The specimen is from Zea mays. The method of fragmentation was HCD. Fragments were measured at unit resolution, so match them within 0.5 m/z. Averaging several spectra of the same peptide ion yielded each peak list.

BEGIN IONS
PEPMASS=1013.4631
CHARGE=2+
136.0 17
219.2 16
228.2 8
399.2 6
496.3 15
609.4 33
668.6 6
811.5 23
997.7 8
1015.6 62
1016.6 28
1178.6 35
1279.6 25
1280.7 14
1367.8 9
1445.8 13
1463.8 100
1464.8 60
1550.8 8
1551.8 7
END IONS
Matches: {"VFDGGSPSTYGFSDLFSSR": "high, 90%"}
Modified residues: none; Elemental formula: C91H128N22O31; Monoisotopic mass: 2024.9116 Da; Explained intensity: 94%; Bond coverage: 8 of 18; Residues whose order the peaks leave open: V1-G5, P7-S8, G11-F12, S13-D14, F16-R19
Explained peaks: y13 (1463.8), y9 (1015.6), y13 13C (1464.8), y10 (1178.6), y5 (609.4), y9 13C (1016.6), y11 (1279.6), y7 (811.5), imm. Y (136.0), a2 (219.2), y4 (496.3), y11 13C (1280.7), y13-H2O (1445.8), y9-H2O (997.7), y14 (1550.8), y14 13C (1551.8)